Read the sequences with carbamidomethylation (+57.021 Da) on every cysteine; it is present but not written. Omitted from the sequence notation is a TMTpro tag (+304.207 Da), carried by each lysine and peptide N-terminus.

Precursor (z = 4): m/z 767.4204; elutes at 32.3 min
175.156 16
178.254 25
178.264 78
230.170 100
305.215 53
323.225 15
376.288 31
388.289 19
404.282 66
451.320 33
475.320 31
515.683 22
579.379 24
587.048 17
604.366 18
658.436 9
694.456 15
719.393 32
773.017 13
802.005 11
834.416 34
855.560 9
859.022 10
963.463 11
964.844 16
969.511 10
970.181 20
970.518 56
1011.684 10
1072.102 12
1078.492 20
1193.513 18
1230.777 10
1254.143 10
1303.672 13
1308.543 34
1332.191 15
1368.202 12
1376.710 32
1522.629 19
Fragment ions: 451.320 y(1)+, 579.379 y(2)+, 1011.684 y(3)+, 773.017 y(5)++, 515.683 y(5)+++, 587.048 y(7)+++, 1332.191 y(15)++, 404.282 b(1)+, 475.320 b(2)+, 604.366 b(3)+, 719.393 b(4)+, 834.416 b(5)+, 963.463 b(6)+, 1078.492 b(7)+, 1193.513 b(8)+, 1308.543 b(9)+, 1522.629 b(11)+, 376.288 a(1)+, 305.215 whole tag
Best hit: VAEDDEDDDVDTKKQK (confidence 99%)
Theoretical neutral mass: 3065.6511 Da
Precursor error: +0.5 ppm
Intensity explained: 50%
Bonds covered: 13 of 15
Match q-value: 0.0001
Order not shown by the fragments: V10-D11, T12-K13

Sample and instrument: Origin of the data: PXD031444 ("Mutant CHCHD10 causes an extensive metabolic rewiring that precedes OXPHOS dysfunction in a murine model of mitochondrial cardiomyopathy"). The sample was taken from Mus musculus. The sample: material: heart. Digestion enzyme: trypsin. Run on Orbitrap Fusion Lumos, fragmented with HCD.